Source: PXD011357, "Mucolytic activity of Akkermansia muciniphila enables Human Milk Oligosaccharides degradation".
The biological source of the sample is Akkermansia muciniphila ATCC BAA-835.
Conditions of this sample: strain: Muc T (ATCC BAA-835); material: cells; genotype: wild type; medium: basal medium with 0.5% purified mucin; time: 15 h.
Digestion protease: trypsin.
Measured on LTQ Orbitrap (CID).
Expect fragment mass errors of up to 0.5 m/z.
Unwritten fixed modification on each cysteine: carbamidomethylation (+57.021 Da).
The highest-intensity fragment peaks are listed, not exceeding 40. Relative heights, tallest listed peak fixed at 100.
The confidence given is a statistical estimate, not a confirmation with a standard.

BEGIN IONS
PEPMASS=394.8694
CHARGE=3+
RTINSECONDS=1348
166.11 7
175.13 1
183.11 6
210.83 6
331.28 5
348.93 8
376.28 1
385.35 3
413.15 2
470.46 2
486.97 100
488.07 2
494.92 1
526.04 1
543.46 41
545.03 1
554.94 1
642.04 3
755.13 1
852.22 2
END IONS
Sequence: PLFESYDRR
Confidence in the match: 0.99
Modifications: none; Formula: C53H79N15O16; Calculated monoisotopic mass: 1181.5829 Da; Error: +2.9 ppm; Protein match: GGGtGRT protein (Amuc_1903, B2UNK1); Residues: 2-10; Observed mass: 1181.586 Da; Residues whose order the peaks leave open: S5-D7
Labelled peaks: 166.11: y2^2, 183.11: a2, 210.83: b2, 331.28: y2, 348.93: y5^2, 413.15: y6^2, 486.97: y7^2 or b4, 543.46: y8^2, 852.22: b7